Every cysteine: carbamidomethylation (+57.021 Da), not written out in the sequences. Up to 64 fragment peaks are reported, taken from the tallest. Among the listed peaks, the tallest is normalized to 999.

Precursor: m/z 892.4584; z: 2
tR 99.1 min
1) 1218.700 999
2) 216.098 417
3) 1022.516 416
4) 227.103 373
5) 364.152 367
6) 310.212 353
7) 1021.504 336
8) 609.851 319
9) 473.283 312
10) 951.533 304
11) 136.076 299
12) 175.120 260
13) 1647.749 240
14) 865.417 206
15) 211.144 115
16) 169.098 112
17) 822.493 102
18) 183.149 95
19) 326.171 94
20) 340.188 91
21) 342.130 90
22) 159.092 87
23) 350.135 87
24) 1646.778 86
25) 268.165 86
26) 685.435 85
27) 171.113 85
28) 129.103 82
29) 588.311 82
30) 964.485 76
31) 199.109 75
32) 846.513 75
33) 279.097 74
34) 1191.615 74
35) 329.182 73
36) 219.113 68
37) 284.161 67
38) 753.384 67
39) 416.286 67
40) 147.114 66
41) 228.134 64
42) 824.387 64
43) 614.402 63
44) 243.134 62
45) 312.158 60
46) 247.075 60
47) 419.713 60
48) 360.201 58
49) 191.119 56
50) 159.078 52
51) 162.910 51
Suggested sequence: FTDMAPAVEHALALAAR 0.90
Mods: none
Chemical formula: C79H126N22O23S
Theoretical neutral mass: 1782.9087 Da
Mass error: -3.6 ppm
Explained intensity: 32%
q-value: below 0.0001
Source protein: 1-deoxy-D-xylulose 5-phosphate reductoisomerase (dxr, A1B969)
Protein's organism: Paracoccus denitrificans
Precursor neutral mass: 1782.902 Da
Order not fixed by the main ion series: F1-D3, M4-A5, P6-V8, L12-A16
Peaks accounted for:
y1: 175.120
y6: 614.402
y7: 685.435
y8: 822.493
y9: 951.533
y12: 1218.700
y12 2+: 609.851
b3: 364.152
int PAV: 268.165

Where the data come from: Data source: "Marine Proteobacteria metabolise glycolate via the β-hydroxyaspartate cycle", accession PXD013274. The origin of the sample is Paracoccus denitrificans PD1222. The sample: strain: PD1222; material: cells; time: mid-exponential phase; extract: SDS lysate, tryptic peptides (SP3). The proteins were cleaved with trypsin. The measurements were made on Q Exactive.